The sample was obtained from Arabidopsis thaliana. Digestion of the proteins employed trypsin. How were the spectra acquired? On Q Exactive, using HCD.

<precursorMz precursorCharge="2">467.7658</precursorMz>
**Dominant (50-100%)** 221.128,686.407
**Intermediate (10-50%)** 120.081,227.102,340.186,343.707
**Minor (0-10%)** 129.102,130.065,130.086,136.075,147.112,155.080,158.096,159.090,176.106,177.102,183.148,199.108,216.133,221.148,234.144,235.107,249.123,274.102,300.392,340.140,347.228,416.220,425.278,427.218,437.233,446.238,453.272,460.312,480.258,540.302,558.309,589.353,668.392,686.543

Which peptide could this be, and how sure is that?
TFPEILSK (prob. 99%)

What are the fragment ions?
120.081 -> immonium F; 129.102 -> y1-H2O; 130.086 -> y1-NH3; 147.112 -> y1; 199.108 -> PE-CO internal; 216.133 -> y2-H2O; 221.128 -> a2; 227.102 -> PE internal; 234.144 -> y2; 249.123 -> b2; 340.186 -> PEI internal; 343.707 -> y6++; 347.228 -> y3; 453.272 -> PEIL internal; 460.312 -> y4; 540.302 -> PEILS internal; 589.353 -> y5; 668.392 -> y6-H2O; 686.407 -> y6